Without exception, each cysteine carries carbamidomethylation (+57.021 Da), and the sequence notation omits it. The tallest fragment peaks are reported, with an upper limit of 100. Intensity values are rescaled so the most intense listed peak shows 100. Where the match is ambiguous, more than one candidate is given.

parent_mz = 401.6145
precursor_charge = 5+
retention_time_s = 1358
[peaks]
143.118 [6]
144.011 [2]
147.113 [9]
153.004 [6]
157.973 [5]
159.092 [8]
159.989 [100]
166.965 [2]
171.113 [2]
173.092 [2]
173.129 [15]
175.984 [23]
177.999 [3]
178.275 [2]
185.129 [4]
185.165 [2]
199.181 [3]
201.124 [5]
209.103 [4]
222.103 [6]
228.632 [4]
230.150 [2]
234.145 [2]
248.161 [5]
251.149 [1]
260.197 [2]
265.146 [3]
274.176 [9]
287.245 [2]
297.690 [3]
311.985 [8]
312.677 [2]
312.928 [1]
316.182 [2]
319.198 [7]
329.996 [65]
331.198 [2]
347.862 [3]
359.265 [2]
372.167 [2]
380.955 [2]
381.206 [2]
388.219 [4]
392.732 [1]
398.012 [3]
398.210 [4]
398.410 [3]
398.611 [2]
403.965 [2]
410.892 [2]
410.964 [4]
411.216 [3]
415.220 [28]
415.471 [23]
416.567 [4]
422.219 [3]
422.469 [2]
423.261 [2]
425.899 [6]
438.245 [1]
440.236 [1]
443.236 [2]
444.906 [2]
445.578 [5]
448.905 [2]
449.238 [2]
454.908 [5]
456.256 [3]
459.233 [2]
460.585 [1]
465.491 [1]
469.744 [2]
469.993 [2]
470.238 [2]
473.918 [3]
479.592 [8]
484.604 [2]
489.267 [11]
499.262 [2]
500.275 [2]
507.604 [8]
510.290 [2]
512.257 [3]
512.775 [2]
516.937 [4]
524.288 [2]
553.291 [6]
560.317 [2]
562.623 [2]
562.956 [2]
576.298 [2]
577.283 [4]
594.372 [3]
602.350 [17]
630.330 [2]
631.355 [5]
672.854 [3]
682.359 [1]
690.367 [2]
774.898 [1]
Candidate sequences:
1. RRSELGWRPHSWHATK (confidence 90%)
Formula: C89H134N32O22 | Intensity explained: 16% | Cleavages seen: 9 of 15 | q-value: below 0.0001 | Protein's organism: Homo sapiens | Order not fixed by the main ion series: R1-E4, L5-W7, P9-H10
Fragment annotation: 147.113 [y1], 159.092 [Imm-W], 228.632 [y4²⁺], 230.150 [y2-H2O], 248.161 [y2], 265.146 [b4²⁺], 319.198 [y3], 347.862 [b8³⁺], 398.012 [prec-H2O⁵⁺], 398.210 [prec-NH3⁵⁺], 398.410 [prec-NH3⁵⁺ isotope], 398.611 [prec-NH3⁵⁺ 2nd isotope], 425.899 [b10³⁺], 438.245 [y4-H2O], 443.236 [b7²⁺], 454.908 [b11³⁺], 456.256 [y4], 512.257 [b4-NH3], 512.775 [b8-NH3²⁺], 516.937 [b12³⁺], 562.623 [b13³⁺], 562.956 [b13³⁺ isotope], 672.854 [b11-H2O²⁺], 682.359 [b6-NH3], 774.898 [b12²⁺]
Looks chimeric with: SLITGPSK (2+), giving 201.124 [b2], 234.145 [y2], 331.198 [y3], 388.219 [y4], 489.267 [y5], 602.350 [y6]

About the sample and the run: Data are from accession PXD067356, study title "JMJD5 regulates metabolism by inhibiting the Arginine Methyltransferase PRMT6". Organisms in this study: Homo sapiens and Mus musculus. Recorded for this sample: genotype: JMJD5 catalytically dead mutant. Proteolysis was carried out with trypsin. The spectra come from Orbitrap Fusion Lumos, and fragmentation was by HCD.